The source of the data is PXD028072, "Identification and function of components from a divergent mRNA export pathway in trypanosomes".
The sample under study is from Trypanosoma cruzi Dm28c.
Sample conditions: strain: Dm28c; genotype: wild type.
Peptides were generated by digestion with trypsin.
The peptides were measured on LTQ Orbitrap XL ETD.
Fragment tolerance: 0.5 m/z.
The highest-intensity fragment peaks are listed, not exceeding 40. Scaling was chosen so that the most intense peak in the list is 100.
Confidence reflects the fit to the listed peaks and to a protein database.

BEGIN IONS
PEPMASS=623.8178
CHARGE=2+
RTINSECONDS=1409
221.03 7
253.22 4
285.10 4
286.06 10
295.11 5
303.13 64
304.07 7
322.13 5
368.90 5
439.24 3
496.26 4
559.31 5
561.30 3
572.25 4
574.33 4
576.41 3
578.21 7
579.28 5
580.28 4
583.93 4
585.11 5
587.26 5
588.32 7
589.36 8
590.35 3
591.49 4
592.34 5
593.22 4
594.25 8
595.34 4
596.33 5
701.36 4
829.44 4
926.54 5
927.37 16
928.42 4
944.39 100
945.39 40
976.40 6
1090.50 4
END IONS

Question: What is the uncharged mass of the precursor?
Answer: 1245.621 Da, the result of (m/z minus 1.00728) times 2.

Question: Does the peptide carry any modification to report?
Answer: Modifications to report: none.

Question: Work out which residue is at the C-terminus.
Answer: The residue is arginine (R).

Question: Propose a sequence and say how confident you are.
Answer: RPNAYVQDQR
Match confidence: almost certain, 99%

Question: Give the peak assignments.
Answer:
mz,ion
285.10,y2-H2O
286.06,y2-NH3
303.13,y2
439.24,b4
574.33,a5
701.36,b6
829.44,b7
926.54,b8-H2O
927.37,b8-NH3
928.42,b8-NH3 13C
944.39,b8
945.39,b8 13C
976.40,y8-NH3
1090.50,y9

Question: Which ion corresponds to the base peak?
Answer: At m/z 944.39 the ion is b8, which denotes the first 8 residues (RPNAYVQD), charge 1+.

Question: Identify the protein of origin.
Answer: Retrotransposon hot spot (RHS) protein (TCDM_11412, V5AK41), residues 87 to 96 (other genes whose proteins hold it: 2).

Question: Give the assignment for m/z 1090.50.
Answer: The peak at m/z 1090.50 is the ion y9, which here means the last 9 residues (PNAYVQDQR), charge 1+.

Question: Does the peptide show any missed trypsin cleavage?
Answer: No missed sites.